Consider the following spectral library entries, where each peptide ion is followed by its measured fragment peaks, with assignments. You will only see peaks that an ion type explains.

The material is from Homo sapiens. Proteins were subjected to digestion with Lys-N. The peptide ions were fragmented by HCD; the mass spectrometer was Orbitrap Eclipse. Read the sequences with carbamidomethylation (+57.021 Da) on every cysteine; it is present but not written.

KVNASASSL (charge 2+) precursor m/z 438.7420
132.10:100.0 (y1),
147.08:6.6 (internal SS-28),
175.07:10.6 (internal SS),
201.12:12.9 (y2-18),
219.13:71.2 (y2),
320.67:9.3 (b7-18^2+),
344.16:8.8 (internal NASA),
413.25:13.1 (b4),
482.27:15.2 (b5-18),
500.28:19.7 (b5),
543.32:8.8 (a6),
553.31:9.1 (b6-18),
554.30:7.4 (b6-17),
571.32:34.8 (b6),
630.36:11.1 (a7),
640.34:30.3 (b7-18),
658.35:21.7 (b7),
717.39:7.0 (a8),
727.38:24.7 (b8-18),
728.37:11.7 (b8-17),
745.38:22.7 (b8)
Confidence in the match: 0.98